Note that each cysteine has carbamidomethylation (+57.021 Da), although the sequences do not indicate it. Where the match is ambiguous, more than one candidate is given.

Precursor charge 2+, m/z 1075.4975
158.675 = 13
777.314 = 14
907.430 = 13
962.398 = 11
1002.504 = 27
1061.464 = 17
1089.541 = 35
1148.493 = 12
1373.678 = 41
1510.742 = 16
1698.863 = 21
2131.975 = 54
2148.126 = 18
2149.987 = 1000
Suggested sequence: SSYSSQHGGAVSPQSLSEWR
Conf.: 90%
Molecular formula: C91H136N28O33
Share of listed intensity explained: 91%
Protein: Membrane-associated phosphatidylinositol transfer protein 1 (PITPNM1, O00562)
Location: 315-334
Organism: Homo sapiens
Peak identities: b7 = 777.31; b10 = 962.40; y8 = 1002.50; b11 = 1061.46; y9 = 1089.54; b12 = 1148.49; y13 = 1373.68; y14 = 1510.74; prec = 2149.99

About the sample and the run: The biological source of the sample is Homo sapiens. Experimental condition: strain: HCT116; material: cells; treatment: DSP crosslinking; extract: immunoprecipitation, on-bead tryptic digest. Digestion enzyme: trypsin. Acquisition instrument: Q Exactive Plus. Multiply charged fragments may be listed at their singly charged m/z, since the data were charge-deconvoluted.